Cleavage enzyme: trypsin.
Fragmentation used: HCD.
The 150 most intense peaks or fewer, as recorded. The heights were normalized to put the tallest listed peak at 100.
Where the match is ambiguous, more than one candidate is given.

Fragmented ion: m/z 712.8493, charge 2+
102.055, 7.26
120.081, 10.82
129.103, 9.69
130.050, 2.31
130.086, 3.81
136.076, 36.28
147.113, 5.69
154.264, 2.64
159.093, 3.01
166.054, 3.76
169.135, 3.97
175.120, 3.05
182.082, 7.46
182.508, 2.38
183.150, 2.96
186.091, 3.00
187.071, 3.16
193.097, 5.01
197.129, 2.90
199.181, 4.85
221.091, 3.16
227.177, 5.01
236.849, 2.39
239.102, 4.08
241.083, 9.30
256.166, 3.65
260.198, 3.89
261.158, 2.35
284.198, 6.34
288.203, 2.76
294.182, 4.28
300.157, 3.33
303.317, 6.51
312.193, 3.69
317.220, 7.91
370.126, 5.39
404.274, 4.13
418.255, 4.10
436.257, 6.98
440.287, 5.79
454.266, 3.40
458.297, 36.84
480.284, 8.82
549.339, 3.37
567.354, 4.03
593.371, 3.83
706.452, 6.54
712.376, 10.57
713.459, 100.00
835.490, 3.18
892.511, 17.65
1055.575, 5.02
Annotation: Imm-E = 102.055, y1-H2O = 129.103, y1-NH3 = 130.086, Imm-Y = 136.076, y1 = 147.113, b2 = 241.083, y2 = 260.198, int(GEL) = 300.157, y3 = 317.220, b3 = 370.126, y7++ = 418.255, y4 = 480.284, y5 = 593.371, y6 = 706.452, y7 = 835.490, y8 = 892.511, y9 = 1055.575
Peptide call: [Gln->pyro-Glu]-QEEYGELIYGLK, 99%
PTMs: cyclisation to pyroglutamate on the N-terminus
Formula: C66H97N13O22
Calculated monoisotopic mass: 1423.6871 Da
Matched intensity: 34%
Bond coverage: 10 of 11
Observed mass: 1423.684 Da